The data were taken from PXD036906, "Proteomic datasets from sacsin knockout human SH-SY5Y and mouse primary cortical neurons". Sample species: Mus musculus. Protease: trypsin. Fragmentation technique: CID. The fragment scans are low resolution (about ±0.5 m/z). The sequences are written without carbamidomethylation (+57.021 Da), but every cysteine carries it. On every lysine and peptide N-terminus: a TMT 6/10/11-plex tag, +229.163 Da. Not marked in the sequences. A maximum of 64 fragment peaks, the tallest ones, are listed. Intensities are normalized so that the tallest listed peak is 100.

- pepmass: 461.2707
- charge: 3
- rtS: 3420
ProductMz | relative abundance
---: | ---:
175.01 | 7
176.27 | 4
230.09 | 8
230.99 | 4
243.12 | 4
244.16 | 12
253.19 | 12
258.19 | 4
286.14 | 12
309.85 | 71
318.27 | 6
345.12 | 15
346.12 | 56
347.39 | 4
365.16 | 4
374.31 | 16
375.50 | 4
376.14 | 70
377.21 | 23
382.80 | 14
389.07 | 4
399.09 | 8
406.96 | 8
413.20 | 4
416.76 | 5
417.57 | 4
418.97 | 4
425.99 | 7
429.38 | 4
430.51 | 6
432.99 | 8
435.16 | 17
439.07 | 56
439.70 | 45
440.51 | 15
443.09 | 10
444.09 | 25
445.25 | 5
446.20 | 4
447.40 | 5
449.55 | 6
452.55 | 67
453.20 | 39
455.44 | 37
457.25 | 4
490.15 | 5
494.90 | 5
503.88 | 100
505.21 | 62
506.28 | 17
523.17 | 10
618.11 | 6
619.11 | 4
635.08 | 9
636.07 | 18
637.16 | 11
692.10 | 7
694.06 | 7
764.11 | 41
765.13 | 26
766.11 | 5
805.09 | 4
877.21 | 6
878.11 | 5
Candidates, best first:
- EYLELEK, probability 95%
PTMs: only the fixed ones | Elemental formula: C58[13C]8H106N10[15N]2O19 | Theoretical neutral mass: 1380.7906 Da | Precursor error: -0.3 ppm | Matched intensity: 51% | Cleavages seen: 4 of 6 | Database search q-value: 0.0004 | Neutral mass: 1380.790 Da | Order taken from the database: E1-L3
What each peak is: 253.19 y2(2+), 309.85 y3(2+), 374.31 y4(2+), 376.14 y1, 377.21 y1 13C, 382.80 b4(2+), 439.07 b5(2+), 455.44 precursor-H2O(3+), 503.88 b6(2+), 505.21 y2, 506.28 y2 13C, 635.08 b3, 764.11 b4, 765.13 b4 13C